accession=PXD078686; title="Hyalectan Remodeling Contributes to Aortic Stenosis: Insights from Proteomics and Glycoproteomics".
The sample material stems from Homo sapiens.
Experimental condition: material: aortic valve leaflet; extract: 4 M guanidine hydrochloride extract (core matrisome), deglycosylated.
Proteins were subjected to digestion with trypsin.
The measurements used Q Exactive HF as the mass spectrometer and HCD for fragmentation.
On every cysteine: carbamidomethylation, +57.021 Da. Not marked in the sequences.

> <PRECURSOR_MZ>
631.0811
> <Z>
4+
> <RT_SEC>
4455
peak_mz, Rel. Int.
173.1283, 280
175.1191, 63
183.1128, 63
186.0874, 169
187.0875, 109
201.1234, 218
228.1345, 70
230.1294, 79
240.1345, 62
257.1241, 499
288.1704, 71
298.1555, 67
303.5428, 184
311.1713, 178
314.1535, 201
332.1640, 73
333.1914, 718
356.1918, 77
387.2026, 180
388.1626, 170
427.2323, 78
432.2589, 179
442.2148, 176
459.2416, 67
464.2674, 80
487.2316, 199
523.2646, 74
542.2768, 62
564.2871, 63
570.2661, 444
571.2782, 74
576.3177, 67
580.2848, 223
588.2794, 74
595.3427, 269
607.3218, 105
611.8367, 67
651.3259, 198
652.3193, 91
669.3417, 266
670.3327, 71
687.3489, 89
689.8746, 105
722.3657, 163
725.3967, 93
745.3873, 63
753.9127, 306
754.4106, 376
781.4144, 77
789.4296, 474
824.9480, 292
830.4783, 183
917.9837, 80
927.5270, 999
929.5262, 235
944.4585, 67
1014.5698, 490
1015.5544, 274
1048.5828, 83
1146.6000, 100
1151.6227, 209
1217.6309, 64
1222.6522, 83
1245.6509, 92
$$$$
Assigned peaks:
  333.19 y2+ +WK
  432.26 y3+ +V
  830.48 y7+
  927.53 y8+ +P
  464.27 y8++
  1014.57 y9+ +S
  1151.62 y10+ +H
  576.32 y10++
  1222.65 y11+ +A
  611.84 y11++
  689.87 y13++ +GV
  725.40 y14++ +A
  753.91 y15++ +G
  789.43 y16++ +A
  824.95 y17++ +A
  917.98 y18++ +W
  257.12 b3+ +AGQ
  388.16 b4+ +M
  487.23 b5+ +V
  588.28 b6+ +T
  687.35 b7+ +V
  944.46 b9+ +WA
  745.39 y15-NH3++
  570.27 b6-H2O+
  669.34 b7-H2O+
  670.33 b7-NH3+
  459.24 a5+
  173.13 VT-CO internal
  183.11 VT-H2O internal
  186.09 GQ internal
  201.12 VT internal
  228.13 AGV internal
  314.15 MVT-H2O internal
  332.16 MVT internal
  387.20 TVW internal
  595.34 PPSTLV internal
  754.41 y15++ isotope
Rank 1: AGQMVTVWAAGAGVAHSPPSTLVWK
Assignment confidence: 99%
Molecular formula: C115H177N31O31S | Monoisotopic mass: 2520.2947 Da | Precursor mass error: +0.2 ppm | Explained intensity: 73% | Bond coverage: 17 of 24 | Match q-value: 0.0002 | From protein: Lamin-B2 (LMNB2, Q03252) | Position in protein: 525-549 | Organism: Homo sapiens | Residues whose order the peaks leave open: A1-Q3, G13-V14, P19-L22, W24-K25